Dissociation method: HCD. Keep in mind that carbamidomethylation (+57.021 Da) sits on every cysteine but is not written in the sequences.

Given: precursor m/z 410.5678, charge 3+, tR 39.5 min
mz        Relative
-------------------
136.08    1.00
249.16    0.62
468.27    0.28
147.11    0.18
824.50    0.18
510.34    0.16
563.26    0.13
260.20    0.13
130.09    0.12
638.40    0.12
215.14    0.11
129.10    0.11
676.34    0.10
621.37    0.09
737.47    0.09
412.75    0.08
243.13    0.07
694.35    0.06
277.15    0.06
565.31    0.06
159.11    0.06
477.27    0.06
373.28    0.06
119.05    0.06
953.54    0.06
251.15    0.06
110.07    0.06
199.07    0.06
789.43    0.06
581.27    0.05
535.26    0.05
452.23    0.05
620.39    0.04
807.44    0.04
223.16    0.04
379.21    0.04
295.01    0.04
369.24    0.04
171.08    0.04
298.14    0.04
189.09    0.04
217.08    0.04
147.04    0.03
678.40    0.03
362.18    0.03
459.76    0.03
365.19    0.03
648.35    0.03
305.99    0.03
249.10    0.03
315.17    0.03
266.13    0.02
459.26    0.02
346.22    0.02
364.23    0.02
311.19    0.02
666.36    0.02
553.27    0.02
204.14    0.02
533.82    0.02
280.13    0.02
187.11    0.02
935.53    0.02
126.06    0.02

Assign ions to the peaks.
{"147.11": "y1", "260.20": "y2", "373.28": "y3", "510.34": "y4", "638.40": "y5", "737.47": "y6", "369.24": "y6++", "824.50": "y7", "412.75": "y7++", "953.54": "y8", "477.27": "y8++", "533.82": "y9++", "277.15": "b2", "129.10": "y1-H2O", "130.09": "y1-NH3", "621.37": "y5-NH3", "311.19": "y5-NH3++", "935.53": "y8-H2O", "468.27": "y8-H2O++", "249.16": "a2", "159.11": "int(SV-CO)", "187.11": "int(SV)", "189.09": "int(ES-CO)", "199.07": "int(ES-H2O)", "215.14": "int(IE-CO)", "217.08": "int(ES)", "223.16": "int(HI-CO)", "243.13": "int(IE)", "251.15": "int(HI)", "266.13": "int(QH)", "315.17": "int(SVQ)", "364.23": "int(HIL)", "365.19": "int(VQH)", "379.21": "int(QHI)", "452.23": "int(SVQH)", "110.07": "imm. H", "136.08": "imm. Y"}

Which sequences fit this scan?
YIESVQHILK [0.99]

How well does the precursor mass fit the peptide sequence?
The deviation from the calculated m/z of 410.5678 is 0.0 ppm.

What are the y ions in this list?
y1, y2, y3, y4, y5, y6, y7, y8 and y9.

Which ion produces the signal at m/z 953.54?
For m/z 953.54, the assignment is y8: the last 8 residues (ESVQHILK), charge 1+.